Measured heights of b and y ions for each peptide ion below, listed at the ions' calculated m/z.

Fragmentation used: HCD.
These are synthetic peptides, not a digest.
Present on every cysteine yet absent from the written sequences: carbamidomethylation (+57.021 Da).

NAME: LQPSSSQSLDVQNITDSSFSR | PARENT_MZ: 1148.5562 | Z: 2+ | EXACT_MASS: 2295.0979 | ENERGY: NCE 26
242.150(600) <b2>
583.283(500) <y5>
698.310(300) <y6>
799.358(900) <y7>
912.442(300) <y8>
1026.485(600) <y9>
1027.985(10000) <y19^2>
1043.500(200) <b10>
1154.544(700) <y10>
1253.612(600) <y11>
1368.639(800) <y12>
1481.723(300) <y13>
1568.755(600) <y14>
1696.814(200) <y15>

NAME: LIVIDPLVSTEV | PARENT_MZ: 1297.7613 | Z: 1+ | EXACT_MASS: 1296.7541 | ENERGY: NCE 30
227.175(8599) <b2>
247.129(300) <y2>
326.244(10000) <b3>
348.177(500) <y3>
435.209(400) <y4>
439.328(2100) <b4>
534.277(800) <y5>
554.355(4800) <b5>
651.408(7500) <b6>
744.414(6201) <y7>
764.492(4299) <b7>
859.441(500) <y8>
863.560(3301) <b8>
950.592(600) <b9>

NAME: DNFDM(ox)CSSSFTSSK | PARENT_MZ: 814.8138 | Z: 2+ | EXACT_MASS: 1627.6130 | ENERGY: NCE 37
147.113(2400) <y1>
230.077(10000) <b2>
234.145(4099) <y2>
321.177(6099) <y3>
377.146(800) <b3>
422.225(6201) <y4>
492.173(600) <b4>
569.293(2700) <y5>
639.208(300) <b5>
656.325(2700) <y6>
743.357(3899) <y7>
757.300(200) <y13^2>
830.389(4500) <y8>
990.420(3601) <y9>
1137.455(700) <y10>
1252.482(600) <y11>